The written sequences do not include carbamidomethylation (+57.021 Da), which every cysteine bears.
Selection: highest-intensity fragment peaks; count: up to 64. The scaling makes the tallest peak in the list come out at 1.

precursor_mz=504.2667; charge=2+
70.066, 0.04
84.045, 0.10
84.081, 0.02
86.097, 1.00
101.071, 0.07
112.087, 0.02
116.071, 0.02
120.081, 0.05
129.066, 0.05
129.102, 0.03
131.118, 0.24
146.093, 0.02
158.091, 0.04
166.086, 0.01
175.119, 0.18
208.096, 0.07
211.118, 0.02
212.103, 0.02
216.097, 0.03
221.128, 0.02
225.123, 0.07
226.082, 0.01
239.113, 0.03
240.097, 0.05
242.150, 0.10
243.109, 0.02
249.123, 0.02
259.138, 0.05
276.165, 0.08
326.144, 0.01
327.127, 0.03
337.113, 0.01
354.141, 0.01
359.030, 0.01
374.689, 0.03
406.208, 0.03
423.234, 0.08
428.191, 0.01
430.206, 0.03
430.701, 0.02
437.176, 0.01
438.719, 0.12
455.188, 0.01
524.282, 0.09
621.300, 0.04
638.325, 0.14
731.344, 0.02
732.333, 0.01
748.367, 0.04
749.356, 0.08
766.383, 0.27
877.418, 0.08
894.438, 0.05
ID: IQQNTFTR
Confidence in the match: high
Modified residues: none; Chemical formula: C43H70N14O14; Calculated monoisotopic mass: 1006.5196 Da; Mass error: -0.7 ppm; Explained intensity: 78%; Observed mass: 1006.519 Da; Residues whose order the peaks leave open: none
Fragment assignments:
* 84.045 = Imm-Q-17
* 86.097 = Imm-L/I
* 101.071 = Imm-Q
* 112.087 = Imm-R-17
* 120.081 = Imm-F
* 158.091 = y1-17
* 175.119 = y1
* 216.097 = NT internal
* 221.128 = TF-28 internal
* 225.123 = b2-17
* 242.150 = b2
* 243.109 = QN internal
* 249.123 = TF internal
* 259.138 = y2-17
* 276.165 = y2
* 374.689 = y6-18^2+
* 406.208 = y3-17
* 423.234 = y3
* 438.719 = y7-18^2+
* 524.282 = y4
* 621.300 = y5-17
* 638.325 = y5
* 748.367 = y6-18
* 749.356 = y6-17
* 766.383 = y6
* 877.418 = y7-17
* 894.438 = y7

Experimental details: The specimen is from Homo sapiens. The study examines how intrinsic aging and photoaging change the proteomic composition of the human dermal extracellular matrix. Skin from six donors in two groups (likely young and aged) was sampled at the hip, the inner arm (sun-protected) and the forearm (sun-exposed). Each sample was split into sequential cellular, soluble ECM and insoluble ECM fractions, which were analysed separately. Recorded for this sample: material: skin, forearm (sun-exposed); extract: cellular fraction (NaCl/CHAPS). The digesting enzyme was trypsin. Instrument of acquisition: LTQ Orbitrap Velos.